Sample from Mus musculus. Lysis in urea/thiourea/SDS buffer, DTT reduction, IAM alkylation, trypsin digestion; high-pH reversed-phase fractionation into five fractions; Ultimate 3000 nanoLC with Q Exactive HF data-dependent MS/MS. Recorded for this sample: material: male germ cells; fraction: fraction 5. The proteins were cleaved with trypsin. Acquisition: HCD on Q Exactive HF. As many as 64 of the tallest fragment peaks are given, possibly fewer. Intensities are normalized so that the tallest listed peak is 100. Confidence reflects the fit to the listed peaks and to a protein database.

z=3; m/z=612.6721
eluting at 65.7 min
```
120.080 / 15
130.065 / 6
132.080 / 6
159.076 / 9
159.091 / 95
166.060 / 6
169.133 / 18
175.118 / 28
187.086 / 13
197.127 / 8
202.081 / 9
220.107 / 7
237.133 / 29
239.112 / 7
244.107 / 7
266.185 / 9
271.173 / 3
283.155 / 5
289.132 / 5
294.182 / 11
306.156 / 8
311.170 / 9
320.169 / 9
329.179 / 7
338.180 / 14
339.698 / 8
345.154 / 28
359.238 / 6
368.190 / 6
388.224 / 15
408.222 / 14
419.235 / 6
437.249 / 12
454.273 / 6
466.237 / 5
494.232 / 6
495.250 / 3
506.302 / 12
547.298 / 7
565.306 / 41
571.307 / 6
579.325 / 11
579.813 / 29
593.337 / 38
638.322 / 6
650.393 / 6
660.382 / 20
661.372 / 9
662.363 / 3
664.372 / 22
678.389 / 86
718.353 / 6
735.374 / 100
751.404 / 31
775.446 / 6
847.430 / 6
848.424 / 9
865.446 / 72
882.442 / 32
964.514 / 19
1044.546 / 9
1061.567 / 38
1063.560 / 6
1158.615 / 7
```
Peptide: VHTVQLPPVNSASFALR (prob. 99%)
Mods: none
Precursor mass error: -5.9 ppm
From protein: Scm polycomb group protein like 2 (Scml2, B1AVB3)
Taxon: Mus musculus
Residues whose order the peaks leave open: V1-H2, A15-L16
Assignments: {"175.118": "y_1", "359.238": "y_3", "506.302": "y_4", "593.337": "y_5", "664.372": "y_6", "751.404": "y_7", "865.446": "y_8", "964.514": "y_9", "1061.567": "y_10", "1158.615": "y_11", "579.813": "y_11^2", "237.133": "b_2", "338.180": "b_3", "437.249": "b_4", "565.306": "b_5", "283.155": "b_5^2", "678.389": "b_6", "339.698": "b_6^2", "775.446": "b_7", "388.224": "b_7^2", "271.173": "y_2-NH3", "847.430": "y_8-H2O", "848.424": "y_8-NH3", "1044.546": "y_10-NH3", "320.169": "b_3-H2O", "419.235": "b_4-H2O", "547.298": "b_5-H2O", "660.382": "b_6-H2O", "650.393": "a_6", "159.076": "internal-SA", "169.133": "internal-PV-CO", "197.127": "internal-PV", "202.081": "internal-NS", "239.112": "internal-HT", "294.182": "internal-PPV", "311.170": "internal-PVN", "329.179": "internal-TVQ", "408.222": "internal-PPVN", "466.237": "internal-HTVQ", "495.250": "internal-PPVNS", "120.080": "immonium F"}